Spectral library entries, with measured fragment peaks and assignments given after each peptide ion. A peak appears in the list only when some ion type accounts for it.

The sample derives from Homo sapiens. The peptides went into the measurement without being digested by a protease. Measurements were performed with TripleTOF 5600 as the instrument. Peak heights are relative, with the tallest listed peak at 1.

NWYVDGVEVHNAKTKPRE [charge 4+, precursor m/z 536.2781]
m/z 110.074 (0.285)[immonium H] m/z 136.075 (1.000)[immonium Y] m/z 159.094 (0.203)[immonium W] m/z 273.135 (0.796)[a2] m/z 301.131 (0.163)[b2] m/z 401.215 (0.249)[y3] m/z 529.309 (0.194)[y4] m/z 540.805 (0.206)[y9++] m/z 630.366 (0.323)[y5] m/z 758.453 (0.185)[y6]
m/z 829.509 (0.205)[y7] m/z 943.547 (0.404)[y8] m/z 1080.604 (0.154)[y9] m/z 1179.684 (0.697)[y10] m/z 1308.703 (0.276)[y11] m/z 1464.800 (0.355)[y13] m/z 1579.813 (0.551)[y14] m/z 1841.966 (0.463)[y16]
Reliability: 99%